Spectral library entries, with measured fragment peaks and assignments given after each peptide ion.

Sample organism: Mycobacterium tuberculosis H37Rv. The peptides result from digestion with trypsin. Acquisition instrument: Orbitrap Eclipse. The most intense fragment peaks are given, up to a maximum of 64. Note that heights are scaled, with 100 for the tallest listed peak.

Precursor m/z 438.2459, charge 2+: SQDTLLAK
1. 129.102   100% <y1-H2O>
2. 175.119   87%
3. 147.113   54% <y1>
4. 660.395   50% <y6>
5. 130.086   42% <y1-NH3>
6. 312.158   42% <int DTL-H2O>
7. 218.150   39% <y2>
8. 110.071   37%
9. 181.664   32%
10. 771.428   31% <y7-NH3>
11. 331.235   27% <y3>
12. 181.061   26%
13. 240.135   25%
14. 157.133   24%
15. 541.285   24%
16. 545.364   22% <y5>
17. 216.098   22% <b2>
18. 136.076   21%
19. 406.213   21%
20. 120.081   21%
21. 441.199   19%
22. 612.323   18%
23. 127.086   18%
24. 187.108   18%
25. 730.353   18%
26. 447.232   18%
27. 309.202   17%
28. 288.202   17%
29. 330.167   16% <int DTL>
30. 775.439   16%
31. 185.129   16%
32. 169.098   15%
33. 173.129   15%
34. 258.145   15%
35. 292.174   15%
36. 691.315   15%
37. 199.070   15% <b2-NH3>
38. 389.242   15%
39. 210.025   15%
40. 146.129   14%
41. 661.390   14%
42. 143.081   14%
43. 197.128   14%
44. 183.149   14%
45. 316.062   13%
46. 356.993   13%
47. 366.187   12%
48. 155.081   12%
49. 133.061   12%
50. 169.134   12%
51. 115.087   11%
52. 667.332   11%
53. 386.213   11% <y7-NH3²⁺>
54. 211.144   11%
55. 141.103   10%
56. 133.043   10%
57. 158.092   10%
58. 113.071   10%
59. 204.197   10%
60. 173.091   9%
61. 128.128   8%
62. 130.096   8%
Match probability: 99%